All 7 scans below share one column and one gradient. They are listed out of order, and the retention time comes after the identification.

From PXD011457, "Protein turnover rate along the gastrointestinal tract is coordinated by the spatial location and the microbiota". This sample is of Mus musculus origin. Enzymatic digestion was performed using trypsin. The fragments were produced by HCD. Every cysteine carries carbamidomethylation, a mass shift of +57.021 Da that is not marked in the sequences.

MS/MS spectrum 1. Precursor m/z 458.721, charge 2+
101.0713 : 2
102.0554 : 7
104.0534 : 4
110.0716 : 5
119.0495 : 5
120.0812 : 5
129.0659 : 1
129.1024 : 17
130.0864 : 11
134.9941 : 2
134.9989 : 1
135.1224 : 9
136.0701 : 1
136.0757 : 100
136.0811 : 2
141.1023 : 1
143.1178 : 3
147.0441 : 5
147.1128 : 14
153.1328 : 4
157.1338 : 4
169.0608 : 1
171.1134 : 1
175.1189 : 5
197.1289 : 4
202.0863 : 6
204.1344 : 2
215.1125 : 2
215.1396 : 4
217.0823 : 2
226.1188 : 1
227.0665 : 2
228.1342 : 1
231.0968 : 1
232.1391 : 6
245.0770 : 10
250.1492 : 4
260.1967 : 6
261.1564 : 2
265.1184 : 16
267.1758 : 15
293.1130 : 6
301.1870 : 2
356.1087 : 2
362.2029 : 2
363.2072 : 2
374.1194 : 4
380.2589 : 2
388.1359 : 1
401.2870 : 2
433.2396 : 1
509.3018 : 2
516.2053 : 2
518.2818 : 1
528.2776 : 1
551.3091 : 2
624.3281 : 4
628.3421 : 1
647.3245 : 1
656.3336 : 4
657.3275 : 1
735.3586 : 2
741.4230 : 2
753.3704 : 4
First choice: YEDEINK(+6)
Conf.: 0.99
Explained peaks: {"153.1328": "y1", "267.1758": "y2", "380.2589": "y3", "509.3018": "y4", "624.3281": "y5", "753.3704": "y6", "293.1130": "b2", "135.1224": "y1-18", "250.1492": "y2-17", "735.3586": "y6-18", "265.1184": "a2", "217.0823": "int. ED-28", "227.0665": "int. ED-18", "228.1342": "int. IN", "245.0770": "int. ED", "356.1087": "int. EDE-18", "374.1194": "int. EDE", "102.0554": "imm E", "136.0757": "imm Y"}
tR = 13.1 min

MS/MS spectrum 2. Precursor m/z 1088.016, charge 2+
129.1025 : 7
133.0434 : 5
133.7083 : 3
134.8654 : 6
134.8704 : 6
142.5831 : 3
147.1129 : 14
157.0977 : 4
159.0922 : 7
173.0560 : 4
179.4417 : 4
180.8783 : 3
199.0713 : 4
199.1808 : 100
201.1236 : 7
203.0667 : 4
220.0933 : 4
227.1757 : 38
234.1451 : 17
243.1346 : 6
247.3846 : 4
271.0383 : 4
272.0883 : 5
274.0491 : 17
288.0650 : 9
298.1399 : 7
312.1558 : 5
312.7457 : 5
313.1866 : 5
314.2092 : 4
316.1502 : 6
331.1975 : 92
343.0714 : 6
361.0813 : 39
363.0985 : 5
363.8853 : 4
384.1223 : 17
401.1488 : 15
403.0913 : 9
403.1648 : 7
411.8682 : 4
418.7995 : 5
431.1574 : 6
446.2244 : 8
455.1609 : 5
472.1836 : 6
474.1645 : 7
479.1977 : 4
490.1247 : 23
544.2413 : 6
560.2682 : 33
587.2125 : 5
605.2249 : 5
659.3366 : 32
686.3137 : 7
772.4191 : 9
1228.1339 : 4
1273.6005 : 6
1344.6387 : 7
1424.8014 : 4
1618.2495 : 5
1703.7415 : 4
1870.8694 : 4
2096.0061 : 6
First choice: IISDCEIAADEWLVNDPSK
Conf.: 0.99
Explained peaks: {"147.1129": "y1", "234.1451": "y2", "331.1975": "y3", "446.2244": "y4", "560.2682": "y5", "659.3366": "y6", "772.4191": "y7", "1273.6005": "y11", "1344.6387": "y12", "227.1757": "b2", "314.2092": "b3", "129.1025": "y1-18", "313.1866": "y3-18", "199.1808": "a2", "201.1236": "int. IS", "203.0667": "int. SD", "243.1346": "int. EI", "298.1399": "int. ISD-18", "316.1502": "int. ISD", "363.0985": "int. SDC", "403.1648": "int. CEI", "431.1574": "int. DEW", "544.2413": "int. DEWL", "133.0434": "imm C(cam)", "159.0922": "imm W"}
tR = 58.8 min

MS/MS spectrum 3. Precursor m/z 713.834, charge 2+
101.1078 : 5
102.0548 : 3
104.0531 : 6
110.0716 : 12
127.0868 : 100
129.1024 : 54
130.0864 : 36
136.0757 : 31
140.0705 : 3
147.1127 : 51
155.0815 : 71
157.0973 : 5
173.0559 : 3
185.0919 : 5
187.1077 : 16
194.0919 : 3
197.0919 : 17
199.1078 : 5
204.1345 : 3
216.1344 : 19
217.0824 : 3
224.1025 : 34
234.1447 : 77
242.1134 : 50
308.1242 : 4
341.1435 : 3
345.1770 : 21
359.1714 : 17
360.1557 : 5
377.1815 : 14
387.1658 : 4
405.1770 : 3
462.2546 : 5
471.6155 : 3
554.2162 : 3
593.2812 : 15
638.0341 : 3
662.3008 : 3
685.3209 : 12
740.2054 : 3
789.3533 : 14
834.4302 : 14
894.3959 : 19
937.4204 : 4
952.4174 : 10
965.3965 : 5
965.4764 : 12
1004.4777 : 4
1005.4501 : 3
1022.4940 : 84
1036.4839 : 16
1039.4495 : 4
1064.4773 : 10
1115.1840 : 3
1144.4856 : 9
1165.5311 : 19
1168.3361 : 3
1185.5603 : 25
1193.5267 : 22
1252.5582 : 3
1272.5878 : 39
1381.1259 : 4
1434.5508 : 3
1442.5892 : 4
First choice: GPSYGMSREVQ(deam)SK
Conf.: 0.99
Explained peaks: {"147.1127": "y1", "234.1447": "y2", "462.2546": "y4", "834.4302": "y7", "965.4764": "y8", "1022.4940": "y9", "1185.5603": "y10", "593.2812": "y10^2", "1272.5878": "y11", "685.3209": "y12^2", "155.0815": "b2", "242.1134": "b3", "405.1770": "b4", "1064.4773": "b10", "1193.5267": "b11", "129.1024": "y1-18", "130.0864": "y1-17", "216.1344": "y2-18", "345.1770": "y3-18", "1004.4777": "y9-18", "224.1025": "b3-18", "387.1658": "b4-18", "127.0868": "a2", "377.1815": "a4", "1036.4839": "a10", "1165.5311": "a11", "157.0973": "int. PS-28", "185.0919": "int. PS", "217.0824": "int. Q(deam)S", "308.1242": "int. SYG", "101.1078": "imm K", "102.0548": "imm E", "104.0531": "imm M", "136.0757": "imm Y"}
tR = 19.8 min

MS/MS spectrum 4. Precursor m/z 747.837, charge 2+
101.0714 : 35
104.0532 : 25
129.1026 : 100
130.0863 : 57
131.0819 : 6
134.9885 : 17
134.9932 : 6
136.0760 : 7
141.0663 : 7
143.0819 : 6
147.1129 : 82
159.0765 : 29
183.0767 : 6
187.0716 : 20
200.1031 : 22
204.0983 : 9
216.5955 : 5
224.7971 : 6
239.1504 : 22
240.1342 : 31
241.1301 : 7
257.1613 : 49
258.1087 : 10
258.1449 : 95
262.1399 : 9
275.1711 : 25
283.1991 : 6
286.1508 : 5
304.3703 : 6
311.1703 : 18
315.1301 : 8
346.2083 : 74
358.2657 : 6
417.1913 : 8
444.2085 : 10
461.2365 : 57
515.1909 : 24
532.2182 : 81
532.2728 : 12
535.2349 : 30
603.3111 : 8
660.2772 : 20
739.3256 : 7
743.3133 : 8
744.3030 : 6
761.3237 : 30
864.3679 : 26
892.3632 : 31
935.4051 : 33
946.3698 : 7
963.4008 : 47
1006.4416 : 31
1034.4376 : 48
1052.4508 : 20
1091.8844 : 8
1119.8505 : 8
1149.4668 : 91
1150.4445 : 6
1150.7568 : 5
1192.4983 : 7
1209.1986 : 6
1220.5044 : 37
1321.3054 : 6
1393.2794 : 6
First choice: REMDQTMAAN(deam)AQK
Conf.: 0.99
Explained peaks: {"147.1129": "y1", "275.1711": "y2", "346.2083": "y3", "461.2365": "y4", "532.2728": "y5", "603.3111": "y6", "286.1508": "b2", "417.1913": "b3", "532.2182": "b4", "660.2772": "b5", "761.3237": "b6", "892.3632": "b7", "963.4008": "b8", "1034.4376": "b9", "1149.4668": "b10", "1220.5044": "b11", "129.1026": "y1-18", "130.0863": "y1-17", "257.1613": "y2-18", "258.1449": "y2-17", "444.2085": "y4-17", "1192.4983": "y11-17", "515.1909": "b4-17", "743.3133": "b6-18", "744.3030": "b6-17", "946.3698": "b8-17", "864.3679": "a7", "935.4051": "a8", "1006.4416": "a9", "739.3256": "parent-17^2", "143.0819": "int. AA", "159.0765": "int. AN(deam)-28", "187.0716": "int. AN(deam)", "200.1031": "int. AQ", "258.1087": "int. AAN(deam)", "315.1301": "int. N(deam)AQ", "101.0714": "imm Q", "104.0532": "imm M"}
tR = 13.9 min

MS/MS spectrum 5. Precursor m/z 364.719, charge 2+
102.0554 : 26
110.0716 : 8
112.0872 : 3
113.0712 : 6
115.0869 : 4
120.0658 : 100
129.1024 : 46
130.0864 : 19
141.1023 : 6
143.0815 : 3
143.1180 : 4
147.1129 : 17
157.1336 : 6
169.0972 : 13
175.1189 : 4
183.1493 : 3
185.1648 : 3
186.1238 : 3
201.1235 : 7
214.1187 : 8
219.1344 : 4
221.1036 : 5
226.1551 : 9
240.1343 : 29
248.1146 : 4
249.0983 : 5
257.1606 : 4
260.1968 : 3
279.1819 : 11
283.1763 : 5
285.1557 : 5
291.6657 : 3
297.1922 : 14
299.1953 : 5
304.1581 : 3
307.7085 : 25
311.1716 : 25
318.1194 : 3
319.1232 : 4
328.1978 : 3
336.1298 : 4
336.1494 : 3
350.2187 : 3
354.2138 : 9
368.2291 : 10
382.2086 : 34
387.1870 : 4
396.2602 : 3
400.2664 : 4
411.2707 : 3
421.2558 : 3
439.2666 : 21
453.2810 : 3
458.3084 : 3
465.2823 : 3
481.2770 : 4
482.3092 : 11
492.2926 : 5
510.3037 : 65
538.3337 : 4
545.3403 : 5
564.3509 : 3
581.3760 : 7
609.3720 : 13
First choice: KPAAAAVT
Conf.: 0.99
Explained peaks: {"120.0658": "y1", "219.1344": "y2", "226.1551": "b2", "297.1922": "b3", "368.2291": "b4", "439.2666": "b5", "510.3037": "b6", "609.3720": "b7", "102.0554": "y1-18", "201.1235": "y2-18", "279.1819": "b3-18", "350.2187": "b4-18", "421.2558": "b5-18", "492.2926": "b6-18", "411.2707": "a5", "482.3092": "a6", "581.3760": "a7", "115.0869": "int. AA-28", "141.1023": "int. PA-28", "143.0815": "int. AA", "169.0972": "int. PA", "214.1187": "int. AAA", "240.1343": "int. PAA", "285.1557": "int. AAAA", "311.1716": "int. PAAA", "382.2086": "int. PAAAA", "481.2770": "int. PAAAAV"}
tR = 6.4 min

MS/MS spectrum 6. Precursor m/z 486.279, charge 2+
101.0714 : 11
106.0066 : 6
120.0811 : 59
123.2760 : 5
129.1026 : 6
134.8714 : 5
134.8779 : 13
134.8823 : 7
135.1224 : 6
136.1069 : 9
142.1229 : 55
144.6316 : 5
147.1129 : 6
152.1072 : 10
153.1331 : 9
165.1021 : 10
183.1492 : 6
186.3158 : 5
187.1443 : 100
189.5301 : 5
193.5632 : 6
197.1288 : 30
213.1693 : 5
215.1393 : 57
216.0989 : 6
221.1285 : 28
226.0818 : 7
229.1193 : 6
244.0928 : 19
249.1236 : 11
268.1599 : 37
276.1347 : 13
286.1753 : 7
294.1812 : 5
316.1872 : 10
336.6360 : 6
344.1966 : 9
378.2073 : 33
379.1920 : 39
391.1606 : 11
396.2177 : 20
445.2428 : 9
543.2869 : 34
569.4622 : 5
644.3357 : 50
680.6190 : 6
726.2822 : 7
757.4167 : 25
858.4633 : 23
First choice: ITITFQDK(+6)
Conf.: 0.99
Explained peaks: {"153.1331": "y1", "268.1599": "y2", "396.2177": "y3", "543.2869": "y4", "644.3357": "y5", "757.4167": "y6", "858.4633": "y7", "215.1393": "b2", "135.1224": "y1-18", "136.1069": "y1-17", "378.2073": "y3-18", "379.1920": "y3-17", "197.1288": "b2-18", "187.1443": "a2", "216.0989": "int. QD-28", "221.1285": "int. TF-28", "244.0928": "int. QD", "249.1236": "int. TF", "276.1347": "int. FQ", "316.1872": "int. TIT", "391.1606": "int. FQD", "101.0714": "imm Q", "120.0811": "imm F"}
tR = 35.2 min

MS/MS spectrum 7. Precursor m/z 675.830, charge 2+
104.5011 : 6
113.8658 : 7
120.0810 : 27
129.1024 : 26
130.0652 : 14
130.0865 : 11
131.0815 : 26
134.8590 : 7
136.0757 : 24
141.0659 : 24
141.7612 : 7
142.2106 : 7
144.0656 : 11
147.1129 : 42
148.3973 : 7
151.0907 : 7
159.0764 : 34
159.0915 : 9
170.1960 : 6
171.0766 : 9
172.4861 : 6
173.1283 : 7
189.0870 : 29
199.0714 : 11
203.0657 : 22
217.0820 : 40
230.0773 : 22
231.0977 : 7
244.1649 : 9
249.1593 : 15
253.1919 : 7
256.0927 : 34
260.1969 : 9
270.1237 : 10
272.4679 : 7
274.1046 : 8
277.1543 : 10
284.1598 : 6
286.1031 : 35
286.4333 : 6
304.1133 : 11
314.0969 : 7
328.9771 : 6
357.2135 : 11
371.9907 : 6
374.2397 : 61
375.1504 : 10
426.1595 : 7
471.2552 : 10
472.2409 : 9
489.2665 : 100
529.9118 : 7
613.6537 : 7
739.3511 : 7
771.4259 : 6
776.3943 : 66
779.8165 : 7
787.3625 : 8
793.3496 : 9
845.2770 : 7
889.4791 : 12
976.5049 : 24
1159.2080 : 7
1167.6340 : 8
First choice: ASDTSITWN(deam)NLK
Conf.: 0.98
Explained peaks: {"147.1129": "y1", "260.1969": "y2", "374.2397": "y3", "489.2665": "y4", "776.3943": "y6", "889.4791": "y7", "976.5049": "y8", "159.0764": "b2", "274.1046": "b3", "375.1504": "b4", "129.1024": "y1-18", "130.0865": "y1-17", "357.2135": "y3-17", "471.2552": "y4-18", "472.2409": "y4-17", "141.0659": "b2-18", "256.0927": "b3-18", "131.0815": "a2", "171.0766": "int. TS-18", "189.0870": "int. TS", "199.0714": "int. DT-18", "203.0657": "int. SD", "217.0820": "int. DT", "230.0773": "int. N(deam)N", "286.1031": "int. SDT-18", "304.1133": "int. SDT", "159.0915": "imm W"}
tR = 38.8 min